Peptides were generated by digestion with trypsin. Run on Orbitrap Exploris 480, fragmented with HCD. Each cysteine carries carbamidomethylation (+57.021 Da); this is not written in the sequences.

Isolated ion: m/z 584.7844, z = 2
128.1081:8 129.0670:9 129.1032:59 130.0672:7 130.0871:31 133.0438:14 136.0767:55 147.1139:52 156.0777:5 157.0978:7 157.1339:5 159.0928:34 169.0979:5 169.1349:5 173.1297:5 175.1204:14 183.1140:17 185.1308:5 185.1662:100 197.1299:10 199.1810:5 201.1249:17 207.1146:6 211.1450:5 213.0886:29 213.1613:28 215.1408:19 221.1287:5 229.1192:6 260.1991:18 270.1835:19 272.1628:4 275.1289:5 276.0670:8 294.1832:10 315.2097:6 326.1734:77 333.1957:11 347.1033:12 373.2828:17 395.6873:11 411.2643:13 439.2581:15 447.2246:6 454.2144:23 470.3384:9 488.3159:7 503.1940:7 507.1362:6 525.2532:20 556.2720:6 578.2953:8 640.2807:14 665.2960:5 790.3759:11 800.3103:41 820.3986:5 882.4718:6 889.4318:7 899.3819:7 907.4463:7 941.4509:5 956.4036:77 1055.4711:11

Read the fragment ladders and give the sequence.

Taking the precursor at m/z 584.7844 with its charge of 2+, we get a neutral mass of 1167.554 Da.

Starting from water plus a proton (19.018), the y series reads from the C-terminus:
y1 147.1139: +128.0961 = K
y2 294.1832: +147.0693 = F
y3 454.2144: +160.0312 = C(+57.02)
y4 525.2532: +71.0388 = A
y5 640.2807: +115.0275 = D
y6 800.3103: +160.0296 = C(+57.02)
y7 899.3819: +99.0716 = V
y8 956.4036: +57.0217 = G
y9 1055.4711: +99.0675 = V
Going from the last y ion to the whole peptide (MH+): 113.09 = L/I

For the b series, read from the N-terminus and start from a proton (1.007):
b2 213.1613: +212.1540 = perhaps L/I + V (order unknown)
b3 270.1835: +57.0222 = G

The matching sequence is IVGVCDACFK, which has a calculated mass of 1167.542 Da. These steps cannot tell L from I.

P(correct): 99%
Labelled peaks:
- 185.1662: a2
- 956.4036: y8
- 129.1032: y1-18
- 147.1139: y1
- 800.3103: y6
- 130.0871: y1-17
- 213.1613: b2
- 454.2144: y3
- 525.2532: y4
- 270.1835: b3
- 133.0438: Imm-C(cam)
- 640.2807: y5
- 347.1033: internal-CDA
- 1055.4711: y9
- 294.1832: y2
- 276.0670: internal-CD
- 899.3819: y7
- 157.0978: internal-VG
- 507.1362: internal-CDAC